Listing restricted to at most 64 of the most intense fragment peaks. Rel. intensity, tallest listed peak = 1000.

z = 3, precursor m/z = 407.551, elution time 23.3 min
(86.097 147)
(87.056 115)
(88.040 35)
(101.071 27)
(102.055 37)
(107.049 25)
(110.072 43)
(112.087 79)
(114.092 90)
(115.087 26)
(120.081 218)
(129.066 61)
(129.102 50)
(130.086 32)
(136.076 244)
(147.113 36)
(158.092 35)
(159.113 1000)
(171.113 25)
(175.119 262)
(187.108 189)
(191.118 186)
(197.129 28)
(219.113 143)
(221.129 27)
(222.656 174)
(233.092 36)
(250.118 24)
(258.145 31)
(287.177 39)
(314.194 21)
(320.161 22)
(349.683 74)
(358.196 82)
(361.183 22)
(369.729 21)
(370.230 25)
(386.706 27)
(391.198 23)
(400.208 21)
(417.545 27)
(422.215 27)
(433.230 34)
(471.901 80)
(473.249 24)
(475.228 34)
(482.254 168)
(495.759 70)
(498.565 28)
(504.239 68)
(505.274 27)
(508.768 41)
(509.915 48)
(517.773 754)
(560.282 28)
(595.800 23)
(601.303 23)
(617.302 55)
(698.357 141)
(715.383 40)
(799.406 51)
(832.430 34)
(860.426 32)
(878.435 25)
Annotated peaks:
y1	175.12
y3	361.18
y6	715.38
y6^2+	358.20
y8^2+	482.25
y9^2+	517.77
b2	187.11
b3	258.15
y1-NH3	158.09
y5-NH3	601.30
y6-NH3	698.36
y6-NH3^2+	349.68
y7-NH3	799.41
y7-NH3^2+	400.21
y8-H2O^2+	473.25
y9-H2O^2+	508.77
a2	159.11
int(VA)	171.11
int(AF-CO)	191.12
int(AF)	219.11
int(AFT)	320.16
imm. E	102.06
imm. R-NH3	112.09
imm. F	120.08
Match: SVAFTPTRGER
Confidence: 99%
Modified residues: none
Monoisotopic mass: 1219.6309 Da
Backbone bonds with an ion: 5 of 10
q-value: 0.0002
Taxon: Sparus aurata
Stretches of unproven order: S1-V2, F4-T5, P6-R8, G9-E10

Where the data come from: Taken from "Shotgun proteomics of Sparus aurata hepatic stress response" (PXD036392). Sample organism: Sparus aurata. Proteins were digested with trypsin. Spectra were acquired on Q Exactive.